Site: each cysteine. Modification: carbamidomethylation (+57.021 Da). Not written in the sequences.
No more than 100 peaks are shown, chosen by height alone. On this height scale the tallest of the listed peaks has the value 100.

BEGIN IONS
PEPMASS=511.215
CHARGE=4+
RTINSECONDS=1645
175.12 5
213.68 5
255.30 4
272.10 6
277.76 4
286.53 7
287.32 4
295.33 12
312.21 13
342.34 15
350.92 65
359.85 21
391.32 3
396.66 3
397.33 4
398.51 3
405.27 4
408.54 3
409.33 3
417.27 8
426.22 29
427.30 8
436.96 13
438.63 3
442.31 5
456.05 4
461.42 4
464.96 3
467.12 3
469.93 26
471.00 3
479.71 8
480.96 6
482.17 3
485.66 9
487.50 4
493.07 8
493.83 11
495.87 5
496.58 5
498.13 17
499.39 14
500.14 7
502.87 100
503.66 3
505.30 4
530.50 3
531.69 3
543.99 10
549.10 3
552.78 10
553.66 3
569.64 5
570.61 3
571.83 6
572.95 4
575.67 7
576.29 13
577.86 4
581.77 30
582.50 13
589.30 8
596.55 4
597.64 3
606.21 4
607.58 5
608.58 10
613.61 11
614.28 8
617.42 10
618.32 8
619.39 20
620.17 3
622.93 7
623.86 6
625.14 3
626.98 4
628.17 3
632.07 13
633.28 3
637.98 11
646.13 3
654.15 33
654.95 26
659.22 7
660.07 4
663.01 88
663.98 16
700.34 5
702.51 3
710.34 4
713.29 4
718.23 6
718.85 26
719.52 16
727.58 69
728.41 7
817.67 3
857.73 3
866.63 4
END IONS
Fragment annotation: no ion series assigned
ID: none found
Measured neutral mass: 2040.831 Da

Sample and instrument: Sample from Trypanosoma brucei. The study examines whether the Trypanosoma brucei zinc-finger protein UMSBP2 acts as a chromatin remodeler. Proteins binding UMSBP2 were captured from cell lysate on an affinity column carrying UMSBP2, eluted with high salt, separated by SDS-PAGE, and gel bands were identified by LC-MS/MS. Protease used: trypsin. Spectra were recorded on LTQ Orbitrap using CID fragmentation. The fragment scans are low resolution (about ±0.5 m/z).